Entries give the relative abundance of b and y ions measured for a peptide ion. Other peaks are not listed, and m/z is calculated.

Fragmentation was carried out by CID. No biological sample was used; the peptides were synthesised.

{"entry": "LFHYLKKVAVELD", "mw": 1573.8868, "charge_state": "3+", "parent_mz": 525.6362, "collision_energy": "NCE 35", "msms": [[247.129, 0.060, "y2"], [261.160, 0.020, "b2"], [376.171, 0.020, "y3"], [398.219, 0.050, "b3"], [401.734, 0.010, "b6(2+)"], [451.271, 0.030, "y8(2+)"], [465.782, 0.060, "b7(2+)"], [475.240, 0.110, "y4"], [507.813, 0.070, "y9(2+)"], [515.316, 0.020, "b8(2+)"], [550.834, 0.020, "b9(2+)"], [561.282, 0.070, "b4"], [589.345, 0.040, "y10(2+)"], [600.369, 0.140, "b10(2+)"], [645.345, 0.020, "y6"], [657.874, 0.150, "y11(2+)"], [664.890, 0.590, "b11(2+)"], [674.366, 0.070, "b5"], [721.432, 1.000, "b12(2+)"], [731.409, 0.070, "y12(2+)"], [802.461, 0.020, "b6"]]}

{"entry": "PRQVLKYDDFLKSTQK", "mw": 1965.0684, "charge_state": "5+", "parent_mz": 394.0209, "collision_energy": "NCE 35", "msms": [[127.584, 0.034, "b2(2+)"], [147.113, 0.121, "y1"], [191.614, 0.034, "b3(2+)"], [232.129, 0.086, "y4(2+)"], [235.482, 0.069, "y6(3+)"], [241.148, 0.069, "b4(2+)"], [254.161, 0.207, "b2"], [275.171, 0.086, "y2"], [284.504, 0.069, "y7(3+)"], [296.177, 0.103, "y5(2+)"], [297.690, 0.034, "b5(2+)"], [322.847, 0.069, "y8(3+)"], [334.191, 0.310, "b8(3+)"], [352.719, 0.379, "y6(2+)"], [361.189, 0.190, "y9(3+)"], [361.737, 0.138, "b6(2+)"], [372.533, 0.500, "b9(3+)"], [376.219, 0.396, "y3"], [382.220, 0.207, "b3"], [415.543, 0.190, "y10(3+)"], [421.556, 0.052, "b10(3+)"], [426.253, 0.569, "y7(2+)"], [443.269, 0.207, "b7(2+)"], [458.242, 0.483, "y11(3+)"], [459.250, 0.138, "b11(3+)"], [463.251, 0.552, "y4"], [481.288, 0.310, "b4"], [483.766, 0.241, "y8(2+)"], [495.936, 0.569, "y12(3+)"], [500.782, 0.190, "b8(2+)"], [501.949, 0.138, "b12(3+)"], [528.959, 0.138, "y13(3+)"], [530.959, 0.034, "b13(3+)"], [541.280, 0.362, "y9(2+)"], [558.296, 1.000, "b9(2+)"], [564.642, 0.155, "b14(3+)"], [571.645, 0.103, "y14(3+)"], [591.346, 0.121, "y5"], [594.372, 0.224, "b5"], [607.328, 0.017, "b15(3+)"], [622.812, 0.345, "y10(2+)"], [623.679, 0.121, "y15(3+)"], [631.830, 0.431, "b10(2+)"], [686.859, 0.069, "y11(2+)"], [688.372, 0.396, "b11(2+)"], [704.430, 0.017, "y6"], [722.467, 0.034, "b6"], [743.401, 0.034, "y12(2+)"], [752.420, 0.052, "b12(2+)"]]}

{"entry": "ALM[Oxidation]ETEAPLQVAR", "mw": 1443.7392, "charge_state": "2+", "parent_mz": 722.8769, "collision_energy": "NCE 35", "msms": [[246.156, 0.060, "y2"], [332.164, 0.040, "b3"], [345.224, 0.090, "y3"], [377.732, 0.020, "y7(2+)"], [461.206, 0.060, "b4"], [473.283, 0.060, "y4"], [562.254, 0.170, "b5"], [586.367, 0.020, "y5"], [630.816, 0.360, "y11(2+)"], [683.420, 1.000, "y6"], [687.358, 0.020, "y12(2+)"], [691.297, 0.370, "b6"], [754.457, 0.720, "y7"], [762.334, 0.520, "b7"], [859.387, 0.010, "b8"], [883.500, 0.360, "y8"], [972.471, 0.040, "b9"], [984.547, 0.180, "y9"], [1100.529, 0.110, "b10"], [1113.590, 0.160, "y10"], [1199.598, 0.130, "b11"], [1270.635, 0.070, "b12"]]}

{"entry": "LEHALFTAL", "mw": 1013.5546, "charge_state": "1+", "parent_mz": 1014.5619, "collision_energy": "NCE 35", "msms": [[304.187, 0.010, "y3"], [380.193, 0.010, "b3"], [451.230, 0.090, "b4"], [564.314, 0.230, "b5"], [635.376, 0.020, "y6"], [711.382, 0.500, "b6"], [772.435, 0.120, "y7"], [812.430, 0.420, "b7"], [883.467, 1.000, "b8"], [901.478, 0.030, "y8"]]}

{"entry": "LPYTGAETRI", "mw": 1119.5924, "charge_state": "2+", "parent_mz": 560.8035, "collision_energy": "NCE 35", "msms": [[211.144, 0.060, "b2"], [288.203, 0.010, "y2"], [374.207, 0.070, "b3"], [389.251, 0.170, "y3"], [455.735, 0.070, "y8(2+)"], [475.255, 0.070, "b4"], [495.256, 0.480, "b9(2+)"], [504.261, 1.000, "y9(2+)"], [518.293, 0.080, "y4"], [532.277, 0.020, "b5"], [589.330, 0.070, "y5"], [603.314, 0.020, "b6"], [646.352, 0.410, "y6"], [732.356, 0.060, "b7"], [747.400, 0.400, "y7"], [910.463, 0.300, "y8"], [1007.516, 0.050, "y9"]]}